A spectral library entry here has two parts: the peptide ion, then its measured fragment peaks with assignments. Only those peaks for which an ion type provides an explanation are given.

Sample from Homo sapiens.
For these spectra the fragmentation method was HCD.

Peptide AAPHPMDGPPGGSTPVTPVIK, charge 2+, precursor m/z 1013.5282
147.113		0.15 <y1>
169.133		0.15 <int PV-CO>
197.128		0.29 <int PV>
207.124		0.34 <int PH-CO>
235.119		0.70 <int PH>
242.187		0.07 <y2-H2O>
260.197		0.41 <y2>
298.175		0.20 <int TPV>
310.213		0.09 <int PVI>
349.198		0.33 <a4>
377.193		0.77 <b4>
456.317		1.00 <y4>
557.367		0.22 <y5>
578.238		0.21 <int PHPMD>
720.312		0.37 <b7>
753.489		0.25 <y7>
777.338		0.25 <b8>
816.422		0.08 <y17-H2O^2>
825.433		0.44 <y17^2>
942.485		0.63 <y19^2>
1005.022		0.15 <parent-NH3^2>
1152.663		0.08 <y12>
1249.722		0.26 <y13>
1255.546		0.14 <b14-H2O>
1273.571		0.23 <b14>
1306.733		0.54 <y14>
1552.745		0.19 <b17-H2O>
1570.732		0.26 <b17>
1649.860		0.68 <y17>
1667.796		0.12 <b18>
Confidence: confident

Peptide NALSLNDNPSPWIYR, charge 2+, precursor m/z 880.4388
158.092		0.18 <a2>
175.118		0.12 <y1>
186.087		0.36 <b2>
201.122		0.08 <int LS>
271.176		0.05 <a3>
281.160		0.07 <b3-H2O>
282.144		0.09 <b3-NH3>
299.170		0.42 <b3>
338.181		0.36 <y2>
368.193		0.27 <b4-H2O>
451.266		0.15 <y3>
481.275		0.07 <b5-H2O>
734.395		0.39 <y5>
821.436		0.11 <y6>
918.480		1.00 <y7>
1032.522		0.39 <y8>
1147.549		0.30 <y9>
1244.556		0.07 <y10-NH3>
1261.592		0.48 <y10>
1357.649		0.05 <y11-NH3>
1374.676		0.21 <y11>
1444.673		0.06 <y12-NH3>
1461.712		0.46 <y12>
Confidence: confident